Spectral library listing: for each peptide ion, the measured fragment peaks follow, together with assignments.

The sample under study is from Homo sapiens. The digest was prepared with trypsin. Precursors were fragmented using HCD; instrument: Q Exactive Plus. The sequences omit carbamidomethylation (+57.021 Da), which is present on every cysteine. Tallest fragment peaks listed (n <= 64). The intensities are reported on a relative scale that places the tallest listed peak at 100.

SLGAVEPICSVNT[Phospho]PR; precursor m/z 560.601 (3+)
102.056/14 (immonium E)
110.072/36
115.087/3
116.071/3
120.081/17
129.102/31
130.086/10
133.043/21 (immonium C(cam))
136.076/14
143.081/3
147.113/13
157.133/4
159.113/10
169.098/4
169.134/3
171.113/4 (int(LG))
173.128/89 (a2)
175.119/26 (y1)
183.113/12 (b2-H2O)
183.149/22 (int(PI-CO))
185.165/6
197.128/4
201.123/27 (b2)
202.107/3
211.143/6 (int(PI))
212.103/4
227.103/4 (int(EP))
228.133/13 (int(GAV))
229.119/6 (int(VE))
245.915/3
254.113/3
258.146/19 (b3)
272.172/100 (y2)
301.187/5 (a4)
311.172/4 (b4-H2O)
322.184/5
326.172/4 (int(VEP))
329.181/11 (b4)
369.176/4
371.177/4 (int(PIC))
410.238/4 (b5-H2O)
458.220/3
469.251/16 (y4-H3PO4)
497.321/3
539.277/4 (b6-H2O)
557.293/4 (b6)
562.261/3
567.233/10 (y4)
568.319/5 (y5-H3PO4)
590.271/3
591.854/14
654.344/3 (b7)
655.354/22 (y6-H3PO4)
666.302/3 (y5)
753.327/13 (y6)
798.353/5
810.445/13
815.379/34 (y7-H3PO4)
856.458/3
856.904/3
896.336/4 (y7-NH3)
913.357/10 (y7)
983.540/11
1025.508/6 (y9-H3PO4)
Match confidence: 0.99

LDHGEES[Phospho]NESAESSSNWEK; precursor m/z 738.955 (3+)
102.054/8 (immonium E)
110.070/2 (immonium H)
129.101/7 (y1-H2O)
131.080/3
147.111/4 (y1)
159.074/4
159.088/1
173.089/2
175.119/6
199.069/3
201.085/3
215.137/2
243.132/3
244.166/8
246.154/3
258.143/2 (y2-H2O)
366.176/2 (b3)
388.169/2
410.167/2
426.268/2
432.677/5 (b8-H3PO4 2+)
457.251/15
462.233/3 (y3)
465.682/2
488.192/2
488.686/2
497.198/7 (b9-H3PO4 2+)
505.184/1
509.198/1
523.200/5
531.710/8
532.200/5
540.717/3 (b10-H3PO4 2+)
546.186/2 (b9 2+)
552.239/4 (b5)
558.717/2
567.228/1
567.810/2
568.311/3
576.279/2 (y4)
617.298/6
622.353/4
640.367/44
646.830/6
663.312/5 (y5)
671.860/1
680.371/7
681.269/1
689.375/100
698.380/25
720.335/8
729.362/3
729.855/4
750.341/7 (y6)
837.373/17 (y7)
864.339/4 (b8-H3PO4)
920.493/5
921.498/12
948.408/4 (y8-H2O)
966.420/9 (y8)
993.396/3 (b9-H3PO4)
1037.453/6 (y9)
1080.428/2 (b10-H3PO4)
1124.480/4 (y10)
Match confidence: 0.99